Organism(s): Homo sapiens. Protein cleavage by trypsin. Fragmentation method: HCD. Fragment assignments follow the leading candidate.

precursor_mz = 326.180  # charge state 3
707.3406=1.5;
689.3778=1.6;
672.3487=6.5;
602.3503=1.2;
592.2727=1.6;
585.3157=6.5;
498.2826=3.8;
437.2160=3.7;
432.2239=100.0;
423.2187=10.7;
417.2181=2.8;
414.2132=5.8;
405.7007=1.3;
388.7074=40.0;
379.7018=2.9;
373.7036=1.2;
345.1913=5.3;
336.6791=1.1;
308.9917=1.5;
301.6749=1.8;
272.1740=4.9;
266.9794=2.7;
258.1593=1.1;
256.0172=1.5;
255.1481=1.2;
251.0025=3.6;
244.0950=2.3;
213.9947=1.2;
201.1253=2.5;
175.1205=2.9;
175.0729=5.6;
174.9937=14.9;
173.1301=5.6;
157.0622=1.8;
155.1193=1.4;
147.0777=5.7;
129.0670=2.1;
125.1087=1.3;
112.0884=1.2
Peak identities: 175.12 (y1+), 272.17 (y2+), 258.16 (y4++), 301.67 (y5++), 689.38 (y6+), 345.19 (y6++), 388.71 (y7++), 432.22 (y8++), 201.13 (b2+), 255.15 (y2-NH3+), 498.28 (y4-NH3+), 585.32 (y5-NH3+), 672.35 (y6-NH3+), 336.68 (y6-NH3++), 379.70 (y7-H2O++), 423.22 (y8-H2O++), 173.13 (a2+), 147.08 (int. SS-CO), 157.06 (int. SS-H2O), 175.07 (int. SS), 112.09 (immonium R-NH3)
Suggested sequence: LSSSSSRPR
ID confidence: very strong, 99%
Mods: none
Chemical formula: C38H69N15O15
Theoretical neutral mass: 975.5098 Da
Matched intensity: 80%
From protein: CREB-regulated transcription coactivator 2 (CRTC2, Q53ET0)
Residues: 235-243
Taxon: Homo sapiens